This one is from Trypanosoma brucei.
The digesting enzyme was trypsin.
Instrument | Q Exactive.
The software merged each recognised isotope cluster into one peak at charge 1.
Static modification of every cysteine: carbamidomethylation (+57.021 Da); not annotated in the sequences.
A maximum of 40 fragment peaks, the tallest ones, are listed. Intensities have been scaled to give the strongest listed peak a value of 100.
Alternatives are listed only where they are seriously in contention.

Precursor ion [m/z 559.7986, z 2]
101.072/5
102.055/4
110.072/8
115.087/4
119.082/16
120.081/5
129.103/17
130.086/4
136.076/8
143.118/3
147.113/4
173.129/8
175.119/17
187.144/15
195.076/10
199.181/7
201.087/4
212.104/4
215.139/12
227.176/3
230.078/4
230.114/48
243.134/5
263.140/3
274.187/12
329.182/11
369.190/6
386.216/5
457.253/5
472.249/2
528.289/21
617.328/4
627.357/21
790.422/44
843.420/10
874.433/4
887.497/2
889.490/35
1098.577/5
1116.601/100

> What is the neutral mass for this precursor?
Taking the proton mass 1.00728 off the m/z and then multiplying by 2 gives 1117.583 Da.

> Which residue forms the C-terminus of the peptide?
Arginine (R)

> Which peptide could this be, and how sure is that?
TQVYVAAPNR (almost certain)

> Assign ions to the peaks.
- y1, 175.119
- y3, 386.216
- y4, 457.253
- y5, 528.289
- y6, 627.357
- y7, 790.422
- y8, 889.490
- b2, 230.114
- b3, 329.182
- y3-NH3, 369.190
- b2-H2O, 212.104
- internal-VY, 263.140
- immonium Q, 101.072
- immonium Y, 136.076

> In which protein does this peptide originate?
Uncharacterized protein (Tb07.8P12.730, Q57U03), residues 50 to 59.

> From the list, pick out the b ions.
b2 and b3.

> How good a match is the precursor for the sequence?
Using the theoretical m/z of 559.8013, one obtains an error of -4.8 ppm.

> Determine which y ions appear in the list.
y1, y3, y4, y5, y6, y7 and y8.